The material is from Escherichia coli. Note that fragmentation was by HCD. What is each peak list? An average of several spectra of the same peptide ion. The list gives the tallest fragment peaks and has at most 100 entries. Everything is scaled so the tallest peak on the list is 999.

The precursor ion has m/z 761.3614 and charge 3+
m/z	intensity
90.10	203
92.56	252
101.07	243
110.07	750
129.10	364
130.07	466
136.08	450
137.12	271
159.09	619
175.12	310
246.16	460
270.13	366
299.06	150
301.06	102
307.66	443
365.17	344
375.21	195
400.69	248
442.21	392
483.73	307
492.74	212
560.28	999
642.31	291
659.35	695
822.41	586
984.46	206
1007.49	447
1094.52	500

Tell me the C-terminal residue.
Arginine, written R.

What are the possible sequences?
YRNAHSATTWSGQYVGGAEAR
Confidence in the match: almost certain, 99%

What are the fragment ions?
immonium Q 101.07; immonium H 110.07; immonium Y 136.08; immonium W 159.09; y1 175.12; y2 246.16; b6 2+ 365.17; b7 2+ 400.69; b8-H2O 2+ 442.21; b9-H2O 2+ 492.74; y6 560.28; b5 642.31; y7 659.35; y8 822.41; b9-H2O 984.46; y10 1007.49; y11 1094.52